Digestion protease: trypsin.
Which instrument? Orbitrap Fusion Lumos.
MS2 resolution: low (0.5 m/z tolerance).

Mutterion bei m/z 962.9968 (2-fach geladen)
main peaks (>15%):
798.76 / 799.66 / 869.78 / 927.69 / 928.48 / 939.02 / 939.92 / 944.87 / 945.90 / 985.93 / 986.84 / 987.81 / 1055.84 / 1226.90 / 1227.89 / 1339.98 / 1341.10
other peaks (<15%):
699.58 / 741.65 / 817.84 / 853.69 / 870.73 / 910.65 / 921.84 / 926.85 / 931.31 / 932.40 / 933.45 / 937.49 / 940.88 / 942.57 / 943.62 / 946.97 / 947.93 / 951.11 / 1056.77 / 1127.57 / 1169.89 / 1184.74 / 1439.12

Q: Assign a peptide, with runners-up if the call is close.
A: WDGQVIGNGEAGPATIALR, very strong

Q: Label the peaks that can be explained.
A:
b6: 699.58
y7: 741.65
y8: 798.76
b8-NH3: 853.69
y9: 869.78
b9-NH3: 910.65
b9: 927.69
y11: 1055.84
y12: 1169.89
b12: 1184.74
y13: 1226.90
y13+i: 1227.89
y14: 1339.98
y14+i: 1341.10
y15: 1439.12

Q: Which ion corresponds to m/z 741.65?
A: It is y7 at m/z 741.65: the last 7 residues (PATIALR), charge 1+.

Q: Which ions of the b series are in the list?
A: b6, b9 and b12.

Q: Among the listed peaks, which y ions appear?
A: y7, y8, y9, y11, y12, y13, y14 and y15.